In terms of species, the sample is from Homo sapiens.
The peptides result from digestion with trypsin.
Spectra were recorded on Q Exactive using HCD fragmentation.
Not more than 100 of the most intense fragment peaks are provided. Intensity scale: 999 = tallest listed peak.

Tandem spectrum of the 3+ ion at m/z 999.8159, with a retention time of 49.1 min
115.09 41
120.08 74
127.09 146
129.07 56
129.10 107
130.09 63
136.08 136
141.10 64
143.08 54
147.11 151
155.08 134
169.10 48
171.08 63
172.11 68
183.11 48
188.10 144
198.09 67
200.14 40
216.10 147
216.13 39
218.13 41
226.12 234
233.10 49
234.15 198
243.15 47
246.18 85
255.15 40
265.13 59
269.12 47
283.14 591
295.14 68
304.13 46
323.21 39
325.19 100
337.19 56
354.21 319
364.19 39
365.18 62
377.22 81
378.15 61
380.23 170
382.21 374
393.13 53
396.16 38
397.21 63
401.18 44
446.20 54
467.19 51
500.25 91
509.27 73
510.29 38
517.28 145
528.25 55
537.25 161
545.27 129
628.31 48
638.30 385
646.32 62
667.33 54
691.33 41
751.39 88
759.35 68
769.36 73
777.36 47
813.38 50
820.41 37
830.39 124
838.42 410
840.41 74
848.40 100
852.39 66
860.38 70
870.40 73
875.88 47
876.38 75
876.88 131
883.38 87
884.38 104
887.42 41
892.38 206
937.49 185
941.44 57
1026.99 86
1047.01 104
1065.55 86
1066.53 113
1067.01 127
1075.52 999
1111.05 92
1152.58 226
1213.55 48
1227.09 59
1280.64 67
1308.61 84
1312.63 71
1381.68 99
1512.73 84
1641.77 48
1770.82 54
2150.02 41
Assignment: GPQVYTMAPPK(cam)EEMTQSQVSITC(cam)MVK, probability 0.70; alternatively other, probability 0.30
Peak assignments: 147.11 [y1+], 246.18 [y2+], 377.22 [y3+], 537.25 [y4+], 638.30 [y5+], 751.39 [y6+], 838.42 [y7+], 937.49 [y8+], 1065.55 [y9+], 1152.58 [y10+], 1280.64 [y11+], 1381.68 [y12+], 1512.73 [y13+], 1641.77 [y14+], 1770.82 [y15+], 1026.99 [y17++], 2150.02 [y18+], 1075.52 [y18++], 1111.05 [y19++], 1227.09 [y21++], 1308.61 [y22++], 155.08 [b2+], 283.14 [b3+], 382.21 [b4+], 545.27 [b5+], 646.32 [b6+], 777.36 [b7+], 848.40 [b8+], 129.10 [y1-H2O+], 130.09 [y1-NH3+], 820.41 [y7-H2O+], 1067.01 [y18-NH3++], 265.13 [b3-H2O+], 365.18 [b4-NH3+], 528.25 [b5-NH3+], 628.31 [b6-H2O+], 759.35 [b7-H2O+], 830.39 [b8-H2O+], 127.09 [a2+], 255.15 [a3+], 354.21 [a4+], 517.28 [a5+], 141.10 [int. AP-CO], 169.10 [int. AP], 188.10 [int. QS-CO], 198.09 [int. QS-H2O], 216.10 [int. QS], 226.12 [int. PQ], 233.10 [int. TM], 304.13 [int. TMA], 325.19 [int. PQV], 378.15 [int. YTM-H2O], 380.23 [int. PPK(cam)], 393.13 [int. TC(cam)M], 396.16 [int. YTM], 467.19 [int. YTMA], 509.27 [int. PPK(cam)E], 769.36 [int. PPK(cam)EEM], 136.08 [immonium Y]